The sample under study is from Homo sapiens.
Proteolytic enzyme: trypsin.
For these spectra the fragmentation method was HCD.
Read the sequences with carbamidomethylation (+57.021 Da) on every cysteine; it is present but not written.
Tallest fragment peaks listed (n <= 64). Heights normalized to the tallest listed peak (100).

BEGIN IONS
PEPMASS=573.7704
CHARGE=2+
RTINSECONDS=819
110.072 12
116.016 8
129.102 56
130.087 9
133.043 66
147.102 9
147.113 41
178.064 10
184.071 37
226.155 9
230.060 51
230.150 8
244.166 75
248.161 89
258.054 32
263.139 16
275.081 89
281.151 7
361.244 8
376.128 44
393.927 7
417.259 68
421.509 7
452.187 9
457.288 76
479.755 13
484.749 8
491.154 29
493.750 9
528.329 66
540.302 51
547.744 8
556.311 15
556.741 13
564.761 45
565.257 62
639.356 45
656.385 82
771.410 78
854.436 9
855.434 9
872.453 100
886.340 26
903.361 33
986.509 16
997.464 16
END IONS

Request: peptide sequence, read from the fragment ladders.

In neutral form, the 2+ precursor at m/z 573.7704 has a mass of 1145.526 Da.

y-ion ladder, read starting at the C-terminus, from H2O plus a proton (19.018):
y1 147.113: +128.095 = K
y2 244.166: +97.053 = P
y4 457.288: +213.122 = a gap, perhaps G + R, or N + V
y5 528.329: +71.041 = A
y6 656.385: +128.056 = Q
y7 771.410: +115.025 = D
y8 872.453: +101.043 = T
y9 986.509: +114.056 = N
From the last y ion to the intact peptide (MH+): 160.02 = C(+57.02)

Beginning at a proton (1.007), read the b ions from the N-terminus:
b2 275.081: +274.074 = a gap, perhaps C(+57.02) + N
b3 376.128: +101.047 = T
b4 491.154: +115.026 = D
b? 903.361: +412.207 = residues left unassigned
MH+ less water exceeds the last b ion by 225.16, corresponding to a gap, perhaps K + P

Putting the steps together: CNTDQA(213.122 Da)PK. This is not a full sequence.

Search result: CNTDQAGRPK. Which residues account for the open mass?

GR accounts for the 213.122 gap (calc. 213.123).
Its calculated mass is 1145.525 Da, and the precursor gives 1145.526.

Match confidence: almost certain, 99%
Annotated peaks:
m/z 129.102: y1-H2O
m/z 130.087: y1-NH3
m/z 133.043: a1
m/z 147.113: y1
m/z 226.155: y2-H2O
m/z 244.166: y2
m/z 258.054: b2-NH3
m/z 275.081: b2
m/z 376.128: b3
m/z 452.187: b8^2
m/z 457.288: y4
m/z 484.749: y9-H2O^2
m/z 491.154: b4
m/z 493.750: y9^2
m/z 528.329: y5
m/z 564.761: parent-H2O^2
m/z 565.257: parent-NH3^2
m/z 639.356: y6-NH3
m/z 656.385: y6
m/z 771.410: y7
m/z 854.436: y8-H2O
m/z 855.434: y8-NH3
m/z 872.453: y8
m/z 886.340: b8-NH3
m/z 903.361: b8
m/z 986.509: y9